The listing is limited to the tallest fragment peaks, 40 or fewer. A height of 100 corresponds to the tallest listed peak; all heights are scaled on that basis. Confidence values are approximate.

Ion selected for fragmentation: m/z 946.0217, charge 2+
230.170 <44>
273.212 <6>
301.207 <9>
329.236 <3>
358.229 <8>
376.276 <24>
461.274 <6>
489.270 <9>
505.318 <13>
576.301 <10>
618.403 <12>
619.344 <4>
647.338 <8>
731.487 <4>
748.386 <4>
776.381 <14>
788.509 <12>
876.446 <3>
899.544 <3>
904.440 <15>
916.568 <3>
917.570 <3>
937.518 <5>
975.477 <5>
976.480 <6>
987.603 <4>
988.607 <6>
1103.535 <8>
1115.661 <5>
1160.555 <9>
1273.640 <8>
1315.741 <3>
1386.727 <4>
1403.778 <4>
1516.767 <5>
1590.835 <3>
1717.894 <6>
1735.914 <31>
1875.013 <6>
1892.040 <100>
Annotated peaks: cleaved tag at 230.170, a1 at 273.212, b1 at 301.207, b2 at 358.229, y1 at 376.276, a3 at 461.274, b3 at 489.270, y2 at 505.318, b4 at 576.301, y3 at 618.403, a5 at 619.344, b5 at 647.338, y4 at 731.487, a6 at 748.386, b6 at 776.381, y5 at 788.509, a7 at 876.446, y6-NH3 at 899.544, b7 at 904.440, y6 at 916.568, y6 isotope at 917.570, b8 at 975.477, b8 isotope at 976.480, y7 at 987.603, b9 at 1103.535, y8 at 1115.661, b10 at 1160.555, b11 at 1273.640, y10 at 1315.741, b12 at 1386.727, y13 at 1590.835
Leading candidate: (+229.16)-AGMSAEQAQGLLEK(+229.16) (confident, 99%)
Mods: a TMT 6/10/11-plex tag on the N-terminus and a TMT 6/10/11-plex tag on K14
Elemental formula: C75[13C]8H141N19[15N]2O26S
Theoretical neutral mass: 1890.0286 Da
Intensity explained: 62%
Bond coverage: 13 of 13
Order not fixed by the main ion series: none

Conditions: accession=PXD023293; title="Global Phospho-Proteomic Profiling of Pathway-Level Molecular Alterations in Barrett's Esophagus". The sample analysed here came from Homo sapiens. Experimental condition: material: esophageal biopsy; multiplexed: Barrett's esophagus, paired adjacent normal and non-Barrett's control biopsies. Enzyme used for proteolysis: trypsin. Instrument of acquisition: Q Exactive HF-X. Peaks come from MaxQuant's processed lists, in which most multiply charged fragments are given as 1+.